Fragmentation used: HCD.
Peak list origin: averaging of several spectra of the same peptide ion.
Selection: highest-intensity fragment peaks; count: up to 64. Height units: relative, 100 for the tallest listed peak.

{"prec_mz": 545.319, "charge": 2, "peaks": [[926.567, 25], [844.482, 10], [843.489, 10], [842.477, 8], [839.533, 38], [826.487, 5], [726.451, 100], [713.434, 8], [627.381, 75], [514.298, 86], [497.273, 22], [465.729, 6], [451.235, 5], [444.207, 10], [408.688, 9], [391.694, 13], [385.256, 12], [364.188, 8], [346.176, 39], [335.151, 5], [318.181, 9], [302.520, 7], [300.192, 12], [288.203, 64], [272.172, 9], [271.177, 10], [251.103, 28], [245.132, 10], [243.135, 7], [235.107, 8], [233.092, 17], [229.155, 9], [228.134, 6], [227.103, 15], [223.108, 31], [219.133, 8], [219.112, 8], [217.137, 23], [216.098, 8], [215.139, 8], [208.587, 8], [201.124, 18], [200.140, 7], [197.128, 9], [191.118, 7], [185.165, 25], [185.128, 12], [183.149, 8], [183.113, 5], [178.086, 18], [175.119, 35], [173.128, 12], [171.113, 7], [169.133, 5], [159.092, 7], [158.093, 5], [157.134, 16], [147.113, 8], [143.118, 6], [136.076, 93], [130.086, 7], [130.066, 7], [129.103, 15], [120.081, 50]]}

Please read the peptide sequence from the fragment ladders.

Precursor: m/z 545.319; charge: 2+; neutral mass: 1088.623 Da.

Here is the y series, read from the C-terminus and starting from water plus a proton (19.018):
y1 175.119: +156.101 = R
y2 288.203: +113.084 = L/I
y4 514.298: +226.095 = a gap that could be E + P
y5 627.381: +113.083 = L/I
y6 726.451: +99.070 = V
y7 839.533: +113.082 = L/I
y8 926.567: +87.034 = S
Step from the final y ion to the whole peptide (MH+): 163.06 = Y

b-ion series, N-terminus onward, starting at 1.007 (a proton):
b2 251.103: +250.096 = a gap that could be C + F, or S + Y
b3 364.188: +113.085 = L/I

Together the steps give YSLVL<gap 226.095>LR, with each open stretch written as its mass. L stands for leucine or isoleucine, which have the same mass.

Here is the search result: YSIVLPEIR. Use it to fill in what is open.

Gap 226.095 -> PE (226.095)
Whole peptide: calculated 1088.623 Da, measured 1088.623.

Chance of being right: 99%
Peak labels:
y1 175.119
y2 288.203
y4 514.298
y5 627.381
y6 726.451
y7 839.533
y8 926.567
b2 251.103
b3 364.188
y1-NH3 158.093
y2-NH3 271.177
y4-NH3 497.273
b2-H2O 233.092
b3-H2O 346.176
a2 223.108
internal-SI-CO 173.128
internal-SI-H2O 183.113
internal-SI 201.124
internal-EI-CO 215.139
internal-PE 227.103
internal-EI 243.135
internal-SIV 300.192
imm(Y) 136.076